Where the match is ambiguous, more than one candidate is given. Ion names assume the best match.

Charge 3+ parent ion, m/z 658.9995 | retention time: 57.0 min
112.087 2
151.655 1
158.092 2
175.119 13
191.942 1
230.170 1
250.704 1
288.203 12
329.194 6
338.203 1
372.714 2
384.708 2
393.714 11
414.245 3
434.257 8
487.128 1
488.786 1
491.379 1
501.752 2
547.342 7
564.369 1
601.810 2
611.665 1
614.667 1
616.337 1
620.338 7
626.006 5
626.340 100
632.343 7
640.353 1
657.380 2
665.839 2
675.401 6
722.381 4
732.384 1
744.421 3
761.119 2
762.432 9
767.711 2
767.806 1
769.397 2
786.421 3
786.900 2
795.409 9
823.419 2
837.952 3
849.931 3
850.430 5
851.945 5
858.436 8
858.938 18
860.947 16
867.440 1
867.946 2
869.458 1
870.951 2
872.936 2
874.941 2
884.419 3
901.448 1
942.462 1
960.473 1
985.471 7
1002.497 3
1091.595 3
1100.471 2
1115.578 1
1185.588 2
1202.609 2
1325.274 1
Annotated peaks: {"y1 +R": 175.119, "y2 +I": 288.203, "y9": 1100.471, "b1 +(tmtpro)-E": 434.257, "b2 +I": 547.342, "b3 +Q": 675.401, "b4 +S": 762.432, "b7 +ITD": 1091.595, "b10++ +ESR": 732.384, "y1-NH3": 158.092, "y4-H3PO4": 414.245, "y6-H3PO4++": 329.194, "y7-H3PO4": 786.421, "y7-H3PO4++": 393.714, "y8-H3PO4": 901.448, "y9-H3PO4": 1002.497, "y9-H3PO4++": 501.752, "y10-H3PO4": 1115.578, "y11-H3PO4++": 601.810, "y12-H3PO4++": 665.839, "y13-H3PO4++": 722.381, "b4-H2O": 744.421, "b12-H3PO4++": 795.409, "b13-H3PO4++": 851.945, "precursor-H3PO4+++": 626.340, "immonium R-NH3": 112.087}
Leading candidate: (tmtpro)-EIQSITDESRGS(ph)IR, probability 90%; else (tmtpro)-EIQSITDES(ph)RGSIR, probability 10%
These differ only in where the modification sits.
PTMs: a TMTpro tag on the N-terminus and phosphorylation on S12 | Elemental formula: C72[13C]7H137N22[15N]2O32P | Mass error: +1.2 ppm | Matched intensity: 63% | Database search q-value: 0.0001 | Source protein: Solute carrier family 12 member 5 (Slc12a5, Q91V14) | Protein positions: 952-965 | Residues the ladder does not order: T6-D7, E8-R10, G11-S12

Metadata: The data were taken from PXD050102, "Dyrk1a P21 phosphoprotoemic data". The biological material was derived from Mus musculus. Conditions of this sample: material: whole brain; time: postnatal day 21; extract: phosphopeptide immunoaffinity enrichment. The protease here was trypsin. The fragmentation method was HCD, and the measurements were made on Orbitrap Fusion.